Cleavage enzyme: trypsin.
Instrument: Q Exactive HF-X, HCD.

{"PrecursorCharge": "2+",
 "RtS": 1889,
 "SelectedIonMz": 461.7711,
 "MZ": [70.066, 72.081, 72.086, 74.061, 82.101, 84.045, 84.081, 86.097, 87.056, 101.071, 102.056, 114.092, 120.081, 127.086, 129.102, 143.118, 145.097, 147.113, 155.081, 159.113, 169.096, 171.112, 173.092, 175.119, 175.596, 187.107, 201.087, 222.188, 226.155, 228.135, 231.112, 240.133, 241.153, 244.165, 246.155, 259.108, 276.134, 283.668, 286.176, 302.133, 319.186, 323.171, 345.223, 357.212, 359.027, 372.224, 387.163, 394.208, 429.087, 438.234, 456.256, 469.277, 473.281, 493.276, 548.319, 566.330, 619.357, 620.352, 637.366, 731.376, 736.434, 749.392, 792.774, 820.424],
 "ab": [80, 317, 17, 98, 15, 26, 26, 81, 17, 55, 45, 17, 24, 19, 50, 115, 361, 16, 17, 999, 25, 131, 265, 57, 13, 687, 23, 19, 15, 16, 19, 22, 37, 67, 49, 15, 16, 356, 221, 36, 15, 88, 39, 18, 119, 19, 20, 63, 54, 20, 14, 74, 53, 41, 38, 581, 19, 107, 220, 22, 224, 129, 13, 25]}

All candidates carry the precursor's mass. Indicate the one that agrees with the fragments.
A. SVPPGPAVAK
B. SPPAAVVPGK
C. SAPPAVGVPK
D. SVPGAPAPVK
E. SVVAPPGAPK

Chosen: E (SVVAPPGAPK). How many b and y ions does each candidate match? 4 for A, 1 for B, 2 for C, 3 for D and 12 for E.

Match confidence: 99%
Interpreted peaks:
147.113,y1
244.165,y2
372.224,y4
469.277,y5
566.330,y6
283.668,y6++
637.366,y7
319.186,y7++
736.434,y8
187.107,b2
286.176,b3
357.212,b4
129.102,y1-H2O
226.155,y2-H2O
169.096,b2-H2O
159.113,a2
127.086,int(PG-CO)
143.118,int(VA-CO)
155.081,int(PG)
171.112,int(VA)
323.171,int(APPG)
70.066,Imm-P
72.081,Imm-V
84.081,Imm-K-NH3
Probably co-isolated: TAEFQVAR/2 at m/z 461.24, with b2 173.092, y1 175.119, y2 246.155, b3 302.133, y3 345.223, y4 473.281, y5 620.352, y6 749.392, y7 820.424